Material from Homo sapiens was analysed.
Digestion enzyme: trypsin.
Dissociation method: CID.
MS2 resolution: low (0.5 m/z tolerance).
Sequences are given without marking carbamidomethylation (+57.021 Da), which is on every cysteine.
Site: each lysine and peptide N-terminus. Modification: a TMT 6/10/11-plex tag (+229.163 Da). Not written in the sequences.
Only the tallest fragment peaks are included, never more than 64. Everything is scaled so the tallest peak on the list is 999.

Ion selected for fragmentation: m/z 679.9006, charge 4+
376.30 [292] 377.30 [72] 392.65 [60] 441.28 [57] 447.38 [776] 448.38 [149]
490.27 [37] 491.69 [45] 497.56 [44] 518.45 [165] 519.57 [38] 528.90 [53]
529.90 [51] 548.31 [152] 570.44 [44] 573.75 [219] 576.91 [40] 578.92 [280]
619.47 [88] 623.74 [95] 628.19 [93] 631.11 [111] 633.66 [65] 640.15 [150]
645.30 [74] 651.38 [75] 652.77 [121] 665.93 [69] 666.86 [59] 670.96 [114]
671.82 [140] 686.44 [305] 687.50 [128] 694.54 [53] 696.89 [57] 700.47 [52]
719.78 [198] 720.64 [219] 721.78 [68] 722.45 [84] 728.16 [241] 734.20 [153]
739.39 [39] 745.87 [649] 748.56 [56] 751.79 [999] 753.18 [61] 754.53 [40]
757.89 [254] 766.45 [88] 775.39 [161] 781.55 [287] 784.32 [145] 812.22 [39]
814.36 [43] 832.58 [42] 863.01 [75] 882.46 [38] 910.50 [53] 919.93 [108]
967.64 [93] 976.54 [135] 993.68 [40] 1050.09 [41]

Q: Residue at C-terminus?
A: That is lysine (K).

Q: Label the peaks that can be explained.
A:
ion	m/z
y2	447.38
b4	686.44
y1	376.30
y3	518.45
y10(2+)	640.15
y2 isotope	448.38
b4 isotope	687.50
y10-18(2+)	631.11
b15(2+)	919.93
y4	619.47
y5	766.45
y1 isotope	377.30
y12(2+)	754.53
b7	993.68
y13(2+)	812.22
y3 isotope	519.57

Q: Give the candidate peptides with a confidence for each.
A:
- MIVLPPLTDQTGTQLIFTAAK | 0.99

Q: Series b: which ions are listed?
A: b4, b7 and b15.

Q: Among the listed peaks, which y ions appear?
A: y1, y2, y3, y4, y5, y10, y12 and y13.